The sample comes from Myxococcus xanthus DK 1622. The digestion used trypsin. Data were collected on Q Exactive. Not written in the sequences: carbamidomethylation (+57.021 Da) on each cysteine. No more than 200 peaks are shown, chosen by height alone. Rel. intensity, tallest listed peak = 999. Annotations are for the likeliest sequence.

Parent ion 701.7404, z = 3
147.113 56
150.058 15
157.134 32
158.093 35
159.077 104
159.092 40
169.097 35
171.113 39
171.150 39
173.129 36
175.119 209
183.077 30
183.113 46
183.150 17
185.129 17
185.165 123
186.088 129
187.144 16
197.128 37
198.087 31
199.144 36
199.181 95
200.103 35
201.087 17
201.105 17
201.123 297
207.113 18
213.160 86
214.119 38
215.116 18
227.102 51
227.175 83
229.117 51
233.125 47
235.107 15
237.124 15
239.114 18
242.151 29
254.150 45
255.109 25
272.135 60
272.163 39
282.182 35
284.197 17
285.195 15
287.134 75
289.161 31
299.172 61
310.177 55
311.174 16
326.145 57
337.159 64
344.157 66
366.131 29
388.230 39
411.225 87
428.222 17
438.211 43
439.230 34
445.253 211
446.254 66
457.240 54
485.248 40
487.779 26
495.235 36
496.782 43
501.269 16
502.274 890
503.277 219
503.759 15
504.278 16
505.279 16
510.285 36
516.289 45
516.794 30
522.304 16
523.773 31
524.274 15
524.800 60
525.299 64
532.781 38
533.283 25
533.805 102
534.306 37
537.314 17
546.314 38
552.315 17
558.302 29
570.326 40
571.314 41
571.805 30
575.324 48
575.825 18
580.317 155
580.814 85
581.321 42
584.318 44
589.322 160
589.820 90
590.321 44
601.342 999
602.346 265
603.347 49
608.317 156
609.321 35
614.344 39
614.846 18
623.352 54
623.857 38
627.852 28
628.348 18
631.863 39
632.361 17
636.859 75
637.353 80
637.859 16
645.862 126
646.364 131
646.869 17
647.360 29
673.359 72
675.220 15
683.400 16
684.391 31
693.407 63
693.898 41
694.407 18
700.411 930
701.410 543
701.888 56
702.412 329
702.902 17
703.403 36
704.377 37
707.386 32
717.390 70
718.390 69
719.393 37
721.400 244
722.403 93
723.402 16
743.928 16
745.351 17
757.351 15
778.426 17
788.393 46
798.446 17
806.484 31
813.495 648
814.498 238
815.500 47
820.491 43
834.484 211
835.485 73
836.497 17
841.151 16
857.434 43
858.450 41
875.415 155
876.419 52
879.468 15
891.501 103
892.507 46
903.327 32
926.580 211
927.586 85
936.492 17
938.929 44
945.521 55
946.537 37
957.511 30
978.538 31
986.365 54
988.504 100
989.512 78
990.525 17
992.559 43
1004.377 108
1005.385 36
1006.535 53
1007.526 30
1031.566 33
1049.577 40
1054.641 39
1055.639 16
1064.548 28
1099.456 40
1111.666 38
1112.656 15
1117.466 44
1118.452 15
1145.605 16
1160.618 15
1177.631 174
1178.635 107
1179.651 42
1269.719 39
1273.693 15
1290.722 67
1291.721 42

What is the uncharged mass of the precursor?
Result 2102.199 Da; calc: (m/z − 1.00728) × 3.

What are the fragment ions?
175.119: y1, 289.161: y2, 388.230: y3, 445.253: y4, 502.274: y5, 601.342: y6, 813.495: y8, 926.580: y9, 1054.641: y10, 1111.666: y11, 1269.719: y13, 200.103: b2, 337.159: b3, 438.211: b4, 495.235: b5, 608.317: b6, 721.400: b7, 834.484: b8, 891.501: b9, 992.559: b10, 496.782: b10²⁺, 1049.577: b11, 525.299: b11²⁺, 1177.631: b12, 589.322: b12²⁺, 1290.722: b13, 645.862: b13²⁺, 158.093: y1-NH3, 272.135: y2-NH3, 428.222: y4-NH3, 485.248: y5-NH3, 584.318: y6-NH3, 683.400: y14-NH3²⁺, 183.077: b2-NH3, 239.114: b5-H2O²⁺, 704.377: b7-NH3, 487.779: b10-H2O²⁺, 1031.566: b11-H2O, 516.289: b11-H2O²⁺, 1160.618: b12-NH3, 580.317: b12-H2O²⁺, 1273.693: b13-NH3, 636.859: b13-H2O²⁺, 637.353: b13-NH3²⁺, 693.407: b14-H2O²⁺, 693.898: b14-NH3²⁺, 806.484: a8, 159.077: int. TG, 171.113: int. GL, 171.150: int. VV-CO, 185.165: int. LV-CO, 186.088: int. GQ, 199.144: int. VV, 199.181: int. LL-CO, 213.160: int. LV, 214.119: int. VN, 227.175: int. LL, 242.151: int. QL, 254.150: int. TGL-H2O, 272.163: int. TGL, 284.197: int. GLL, 287.134: int. TGQ, 299.172: int. GQL, 344.157: int. GTGQ, 446.254: y4 13C, 503.277: y5 13C, 504.278: y5 13C2, 516.794: b11-H2O²⁺ 13C, 580.814: b12-H2O²⁺ 13C, 581.321: b12-H2O²⁺ 13C2, 589.820: b12²⁺ 13C, 590.321: b12²⁺ 13C2, 602.346: y6 13C, 603.347: y6 13C2, 609.321: b6 13C, 637.859: b13-NH3²⁺ 13C, 646.364: b13²⁺ 13C, 646.869: b13²⁺ 13C2, 722.403: b7 13C, 723.402: b7 13C2, 814.498: y8 13C, 815.500: y8 13C2, 835.485: b8 13C, 892.507: b9 13C, 927.586: y9 13C, 1055.639: y10 13C, 1178.635: b12 13C, 1291.721: b13 13C

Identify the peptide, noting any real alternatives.
AQHTGLLLGTGQLLVVGGVNR (almost certain, 99%)
Probable second peptide in the scan: DLCFDHDTILSDYVTYK, 3+, precursor 702.32. Ions: 147.113: y1, 229.117: b2, 310.177: y2, 411.225: y3, 673.359: y5, 875.415: y7, 903.327: b7, 988.504: y8, 1004.377: b8, 1117.466: b9